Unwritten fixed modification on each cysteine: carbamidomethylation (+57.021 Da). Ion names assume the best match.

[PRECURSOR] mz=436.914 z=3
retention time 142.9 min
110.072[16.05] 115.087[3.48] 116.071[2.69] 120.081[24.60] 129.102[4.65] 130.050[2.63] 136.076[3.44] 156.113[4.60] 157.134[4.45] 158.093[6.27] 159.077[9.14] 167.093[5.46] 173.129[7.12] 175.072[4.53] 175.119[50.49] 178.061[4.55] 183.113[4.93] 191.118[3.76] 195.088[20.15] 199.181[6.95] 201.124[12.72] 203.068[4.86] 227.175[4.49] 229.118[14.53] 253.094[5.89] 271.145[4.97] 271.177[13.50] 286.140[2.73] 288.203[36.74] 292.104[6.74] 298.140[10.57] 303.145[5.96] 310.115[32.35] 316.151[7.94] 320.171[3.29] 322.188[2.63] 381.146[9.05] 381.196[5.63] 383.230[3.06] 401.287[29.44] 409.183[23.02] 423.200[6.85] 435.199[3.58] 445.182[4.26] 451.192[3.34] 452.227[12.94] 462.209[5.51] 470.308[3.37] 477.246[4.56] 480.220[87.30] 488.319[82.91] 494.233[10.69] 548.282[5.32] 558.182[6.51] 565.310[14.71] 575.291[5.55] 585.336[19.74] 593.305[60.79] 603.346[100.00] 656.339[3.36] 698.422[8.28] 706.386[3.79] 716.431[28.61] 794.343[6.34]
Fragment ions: y1 175.119 | y2 288.203 | y3 401.287 | y4 488.319 | y5 603.346 | y6 716.431 | b2 195.088 | b3 310.115 | b4 409.183 | b5 480.220 | b6 593.305 | b7 706.386 | y1-NH3 158.093 | y2-NH3 271.177 | y4-H2O 470.308 | y5-H2O 585.336 | y6-H2O 698.422 | b3-H2O 292.104 | b5-H2O 462.209 | b6-H2O 575.291 | a2 167.093 | a5 452.227 | a6 565.310 | internal SL-CO 173.129 | internal DS-CO 175.072 | internal SL-H2O 183.113 | internal IL-CO 199.181 | internal SL 201.124 | internal DS 203.068 | internal IL 227.175 | internal LD 229.118 | internal HD 253.094 | internal DVA 286.140 | internal LDS-H2O 298.140 | internal LDS 316.151 | internal HDVA 423.200 | H immonium 110.072
What it could be: {"GHDVAILDSLIR": 0.99}
Chemical formula: C57H97N17O18; Theoretical neutral mass: 1307.7197 Da; Cleavages seen: 10 of 11; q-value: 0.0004; Neutral mass: 1307.720 Da

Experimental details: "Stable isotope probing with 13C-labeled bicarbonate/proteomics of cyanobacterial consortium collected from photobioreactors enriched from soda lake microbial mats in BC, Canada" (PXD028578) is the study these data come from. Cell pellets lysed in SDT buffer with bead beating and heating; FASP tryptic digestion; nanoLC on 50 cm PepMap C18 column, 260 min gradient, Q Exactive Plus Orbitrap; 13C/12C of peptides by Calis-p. Sample conditions: organism: cyanobacterial consortium (Candidatus Phormidium alkaliphilum with heterotrophic bacteria); material: cell pellet; treatment: 13C-bicarbonate (2% 13C); setting: stirred photobioreactor, 16:8 h light:dark. enzyme=trypsin. Peptides were fragmented with HCD.